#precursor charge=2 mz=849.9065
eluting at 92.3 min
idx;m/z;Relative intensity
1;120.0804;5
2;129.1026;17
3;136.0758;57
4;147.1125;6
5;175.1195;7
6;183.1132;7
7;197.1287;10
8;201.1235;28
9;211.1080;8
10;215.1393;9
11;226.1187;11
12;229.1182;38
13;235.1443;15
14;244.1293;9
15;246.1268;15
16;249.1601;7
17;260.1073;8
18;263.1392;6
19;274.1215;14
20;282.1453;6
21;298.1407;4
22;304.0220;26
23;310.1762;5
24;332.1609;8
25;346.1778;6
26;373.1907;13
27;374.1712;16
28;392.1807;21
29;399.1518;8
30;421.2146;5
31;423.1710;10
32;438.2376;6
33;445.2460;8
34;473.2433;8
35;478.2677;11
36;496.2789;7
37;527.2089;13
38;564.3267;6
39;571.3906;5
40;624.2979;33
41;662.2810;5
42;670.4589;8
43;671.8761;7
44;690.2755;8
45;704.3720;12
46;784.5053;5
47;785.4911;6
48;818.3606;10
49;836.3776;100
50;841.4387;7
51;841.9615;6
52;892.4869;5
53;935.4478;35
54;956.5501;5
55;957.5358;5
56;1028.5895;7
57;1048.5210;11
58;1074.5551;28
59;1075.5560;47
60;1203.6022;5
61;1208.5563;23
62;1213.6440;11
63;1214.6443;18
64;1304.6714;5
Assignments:
mz,ion
147.1125,y1 +K
310.1762,y2 +Y
438.2376,y3 +Q
624.2979,y5 +GE
836.3776,y7 +PD
935.4478,y8 +V
1048.5210,y9 +I
1208.5563,y10 +C(+57.02)
229.1182,b2 +EV
392.1807,b3 +Y
129.1026,y1-H2O
818.3606,y7-H2O
211.1080,b2-H2O
374.1712,b3-H2O
473.2433,b4-H2O
201.1235,a2
197.1287,internal-VP
235.1443,internal-VY-CO
246.1268,internal-C(+57.02)I-CO
260.1073,internal-VC(+57.02)
263.1392,internal-VY
274.1215,internal-C(+57.02)I
373.1907,internal-VC(+57.02)I
399.1518,internal-PDGE
423.1710,internal-YVC(+57.02)
527.2089,internal-PDGEQ
690.2755,internal-PDGEQY
136.0758,imm. Y
Proposed peptide: EVYVC(+57.02)IVPDGEQYK
Chance of being right: 99%
Other possibilities: none
Modifications: carbamidomethylation on C5 | Formula: C76H115N17O25S | Theoretical neutral mass: 1697.7971 Da | Matched intensity: 62% | From protein: 3-dehydroquinate synthase (aroB, A0AAI8MP53) | Species: Helicobacter cinaedi | Neutral mass: 1697.798 Da

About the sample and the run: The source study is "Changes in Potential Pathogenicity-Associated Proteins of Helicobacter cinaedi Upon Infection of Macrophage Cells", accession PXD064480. The sample originates from Helicobacter cinaedi CCUG 18818 = ATCC BAA-847. Conditions of this sample: strain: ATCC BAA-847. Peptides were generated by digestion with trypsin. Source instrument: Q Exactive HF.